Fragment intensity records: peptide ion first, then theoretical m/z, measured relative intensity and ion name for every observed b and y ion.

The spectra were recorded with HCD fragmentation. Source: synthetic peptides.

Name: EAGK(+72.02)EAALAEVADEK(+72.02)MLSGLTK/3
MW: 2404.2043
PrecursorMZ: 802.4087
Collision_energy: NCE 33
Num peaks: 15
147.113 94 y1
201.087 100 b2
248.160 44 y2
258.108 15 b3
418.266 47 y4
505.298 65 y5
587.267 18 b5
618.382 37 y6
658.304 24 b6
729.341 26 b7
749.423 47 y7
842.425 43 b8
949.539 25 y8
1042.505 30 b10
1264.645 41 y11

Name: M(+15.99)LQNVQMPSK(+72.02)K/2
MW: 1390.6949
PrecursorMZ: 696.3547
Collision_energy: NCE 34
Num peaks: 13
147.113 40 y1
261.127 14 b2
347.229 16 y2
389.185 24 b3
434.261 11 y3
503.228 7 b4
531.314 100 y4
602.297 10 b5
662.354 26 y5
790.413 16 y6
889.481 17 y7
1003.524 31 y8
1131.583 16 y9

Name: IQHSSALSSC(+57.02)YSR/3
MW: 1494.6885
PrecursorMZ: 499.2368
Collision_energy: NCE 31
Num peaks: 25
175.119 49 y1
262.151 23 y2
293.126 23 y4++
312.659 1 b6++
336.642 8 y5++
379.209 16 b3
380.158 9 y6++
412.717 8 b8++
425.214 80 y3
436.700 4 y7++
466.241 29 b4
553.273 3 b5
559.251 2 y10++
585.245 64 y4
624.310 76 b6
627.780 1 y11++
672.277 88 y5
737.394 21 b7
759.309 100 y6
824.426 10 b8
872.393 6 y7
911.458 1 b9
943.430 1 y8
1030.462 1 y9
1117.494 1 y10

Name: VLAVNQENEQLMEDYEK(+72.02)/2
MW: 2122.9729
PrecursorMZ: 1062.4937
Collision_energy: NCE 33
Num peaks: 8
213.160 89 b2
284.197 100 b3
348.177 20 y2
511.240 21 y3
755.309 30 y5
886.350 33 y6
1256.535 27 y9
1741.722 26 y13

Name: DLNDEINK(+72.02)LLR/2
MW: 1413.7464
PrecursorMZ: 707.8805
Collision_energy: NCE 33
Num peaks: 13
175.119 61 y1
229.118 52 b2
288.203 33 y2
343.161 10 b3
401.287 24 y3
458.188 9 b4
587.231 9 b5
601.403 22 y4
715.446 100 y5
828.530 86 y6
957.573 48 y7
1072.600 59 y8
1186.643 55 y9

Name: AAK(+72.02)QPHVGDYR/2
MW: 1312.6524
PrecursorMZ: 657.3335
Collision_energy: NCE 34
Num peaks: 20
143.081 4 b2
175.119 14 y1
338.182 71 y2
343.198 41 b3
373.683 6 y6++
422.209 6 y7++
453.209 2 y3
471.256 3 b4
510.231 12 y4
568.309 1 b5
586.296 2 y9++
609.299 10 y5
621.815 1 y10++
705.368 6 b6
746.358 10 y6
804.436 3 b7
843.411 100 y7
971.469 12 y8
976.485 10 b9
1171.585 4 y9

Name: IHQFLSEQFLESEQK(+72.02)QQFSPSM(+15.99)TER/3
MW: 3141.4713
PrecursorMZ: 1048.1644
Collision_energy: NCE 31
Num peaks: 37
175.119 54 y1
251.150 10 b2
304.162 4 y2
368.668 7 y6++
379.209 12 b3
405.209 18 y3
412.184 3 y7++
428.222 6 b7++
526.277 9 b4
565.785 7 b9++
639.361 14 b5
686.848 6 b11++
713.835 7 y11++
726.393 3 b6
736.329 100 y6
777.865 5 y12++
823.361 57 y7
842.386 13 y13++
855.436 10 b7
858.915 6 b14++
885.902 1 y14++
970.430 27 y8
983.495 21 b8
1006.965 2 y16++
1023.002 8 b16++
1087.032 5 b17++
1098.488 21 y9
1130.563 41 b9
1144.529 6 y18++
1226.547 19 y10
1243.647 6 b10
1372.690 12 b11
1426.663 3 y11
1459.722 16 b12
1554.722 2 y12
1716.823 6 b14
1916.939 1 b15

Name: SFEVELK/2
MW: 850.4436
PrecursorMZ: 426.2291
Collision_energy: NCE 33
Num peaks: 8
147.113 51 y1
235.108 41 b2
260.197 100 y2
364.150 13 b3
389.239 17 y3
488.308 49 y4
617.350 89 y5
764.419 8 y6

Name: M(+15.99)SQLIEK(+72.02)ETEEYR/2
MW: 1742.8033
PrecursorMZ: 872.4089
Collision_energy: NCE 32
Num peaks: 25
175.119 35 y1
235.075 25 b2
338.182 17 y2
363.133 100 b3
467.225 14 y3
476.217 71 b4
513.741 1 y7++
524.255 4 b8++
589.301 11 b5
596.267 15 y4
639.300 8 b10++
697.315 36 y5
703.821 1 b11++
718.344 7 b6
826.358 37 y6
918.460 1 b7
1026.474 37 y7
1047.503 7 b8
1148.550 1 b9
1155.516 82 y8
1268.600 61 y9
1381.685 23 y10
1509.743 3 y11
1569.699 2 b12
1596.775 3 y12